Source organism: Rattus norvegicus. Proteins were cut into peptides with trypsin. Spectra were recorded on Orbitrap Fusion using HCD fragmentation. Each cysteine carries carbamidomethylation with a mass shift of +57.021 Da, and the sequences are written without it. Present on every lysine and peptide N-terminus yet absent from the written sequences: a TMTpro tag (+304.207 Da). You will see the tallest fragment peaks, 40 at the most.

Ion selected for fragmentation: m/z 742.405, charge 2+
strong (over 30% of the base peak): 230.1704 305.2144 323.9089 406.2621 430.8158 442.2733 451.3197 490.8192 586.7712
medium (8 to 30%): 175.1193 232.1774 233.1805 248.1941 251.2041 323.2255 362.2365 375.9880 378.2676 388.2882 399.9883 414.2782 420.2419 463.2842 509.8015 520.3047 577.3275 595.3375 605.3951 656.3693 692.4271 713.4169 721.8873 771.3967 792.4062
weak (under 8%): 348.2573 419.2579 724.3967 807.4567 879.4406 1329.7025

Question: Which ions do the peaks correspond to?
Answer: y1 = 451.3197 | y3 = 713.4169 | b1 = 442.2733 | b3 = 656.3693 | b4 = 771.3967 | a1 = 414.2782 | whole tag = 305.2144

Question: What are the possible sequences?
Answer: HVDDFDK
Estimated confidence: 95%

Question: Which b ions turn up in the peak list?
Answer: b1, b3 and b4.